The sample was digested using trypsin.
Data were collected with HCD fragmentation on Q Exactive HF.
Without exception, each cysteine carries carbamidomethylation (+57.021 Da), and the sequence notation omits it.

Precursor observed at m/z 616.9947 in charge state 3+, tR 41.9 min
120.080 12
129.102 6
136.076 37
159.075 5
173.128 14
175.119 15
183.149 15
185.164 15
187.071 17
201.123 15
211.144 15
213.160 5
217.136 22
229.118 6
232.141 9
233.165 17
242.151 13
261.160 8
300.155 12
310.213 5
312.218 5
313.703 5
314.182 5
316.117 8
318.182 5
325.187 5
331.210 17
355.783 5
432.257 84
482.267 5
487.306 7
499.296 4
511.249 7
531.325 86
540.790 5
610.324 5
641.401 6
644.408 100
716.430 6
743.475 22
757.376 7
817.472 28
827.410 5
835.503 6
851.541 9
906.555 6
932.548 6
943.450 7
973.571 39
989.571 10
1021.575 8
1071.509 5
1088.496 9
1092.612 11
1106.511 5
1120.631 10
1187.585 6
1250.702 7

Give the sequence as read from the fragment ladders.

Precursor: m/z 616.9947; charge: 3+; neutral mass: 1847.962 Da.

Beginning at water plus a proton (19.018), read the y ions from the C-terminus:
y1 175.119: +156.101 = R
y2 232.141: +57.022 = G
y3 331.210: +99.069 = V
y4 432.257: +101.047 = T
y5 531.325: +99.068 = V
y6 644.408: +113.083 = L/I
y7 743.475: +99.067 = V
y8 906.555: +163.080 = Y
y9 1021.575: +115.020 = D
y10 1092.612: +71.037 = A
Subtract the last y ion from the whole peptide (MH+): 756.36 = an unread stretch

Here is the b series, read from the N-terminus and starting from a proton (1.007):
b? 187.071: +186.064 = tentatively W, or A + D, or E + G, order unknown
b? 300.155: +113.084 = L/I
b? 757.376: +457.221 = an unread stretch
b? 943.450: +186.074 = tentatively W, or A + D, or E + G, order unknown
b? 1106.511: +163.061 = Y

That gives {186.064}L{457.221}ADYVLVTVGR; these steps do not settle the rest. Mass does not tell L from I, so L stands for either.

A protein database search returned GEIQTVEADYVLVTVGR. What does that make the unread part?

GE weighs 186.064, for the gap of 186.064.
QTVE weighs 457.217, for the gap of 457.221.
Peptide mass: 1847.963 Da (calculated).

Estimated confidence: 0.99
Peak identities:
y6: 644.408
y5: 531.325
y4: 432.257
immonium Y: 136.076
y7: 743.475
b2: 187.071
y3: 331.210
internal-TV: 201.123
internal-VL-CO: 185.164
y1: 175.119
internal-TV-CO: 173.128
internal-IQ: 242.151
b3: 300.155
y10: 1092.612
y2: 232.141
b10-H2O: 1088.496
y9: 1021.575
internal-EAD: 316.117
b9: 943.450
b5-H2O: 511.249
b7: 757.376
y8: 906.555
internal-VE: 229.118
y6-H2O^2: 313.703
b6-H2O: 610.324
b10: 1106.511
y3-NH3: 314.182
internal-VL: 213.160
a2: 159.075